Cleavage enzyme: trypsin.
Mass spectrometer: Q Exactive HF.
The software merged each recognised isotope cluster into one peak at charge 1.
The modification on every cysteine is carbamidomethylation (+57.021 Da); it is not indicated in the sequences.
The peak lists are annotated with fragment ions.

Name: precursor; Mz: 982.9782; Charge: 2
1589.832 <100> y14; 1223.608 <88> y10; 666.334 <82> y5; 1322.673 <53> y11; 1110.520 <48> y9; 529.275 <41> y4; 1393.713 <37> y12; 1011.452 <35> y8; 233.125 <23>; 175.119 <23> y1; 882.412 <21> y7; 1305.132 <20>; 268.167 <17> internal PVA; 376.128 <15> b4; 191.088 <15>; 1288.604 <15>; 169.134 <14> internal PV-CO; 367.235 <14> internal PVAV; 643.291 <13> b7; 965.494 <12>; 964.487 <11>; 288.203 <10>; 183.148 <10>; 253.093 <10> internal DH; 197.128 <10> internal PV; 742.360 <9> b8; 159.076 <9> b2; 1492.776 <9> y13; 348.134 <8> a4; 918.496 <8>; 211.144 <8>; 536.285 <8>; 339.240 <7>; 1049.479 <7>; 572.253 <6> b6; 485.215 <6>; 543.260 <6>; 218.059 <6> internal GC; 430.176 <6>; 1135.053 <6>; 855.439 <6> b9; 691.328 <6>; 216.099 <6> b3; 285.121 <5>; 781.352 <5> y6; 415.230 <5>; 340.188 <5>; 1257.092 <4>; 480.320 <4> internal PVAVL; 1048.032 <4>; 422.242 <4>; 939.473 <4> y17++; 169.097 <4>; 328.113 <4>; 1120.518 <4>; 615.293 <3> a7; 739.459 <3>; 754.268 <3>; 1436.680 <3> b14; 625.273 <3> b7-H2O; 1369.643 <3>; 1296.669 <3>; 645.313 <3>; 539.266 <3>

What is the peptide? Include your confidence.
1. SAGCPVAVLVETDHPQER (confidence 99%)

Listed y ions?
y1, y4, y5, y6, y7, y8, y9, y10, y11, y12, y13, y14 and y17.

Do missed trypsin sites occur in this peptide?
Count: 0.

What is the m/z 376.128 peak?
At m/z 376.128 the ion is b4, which denotes the first 4 residues (SAGC), charge 1+.

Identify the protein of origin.
ATP-binding protein (SRIMR7_26310, A0ABY3Z830), residues 141 to 158.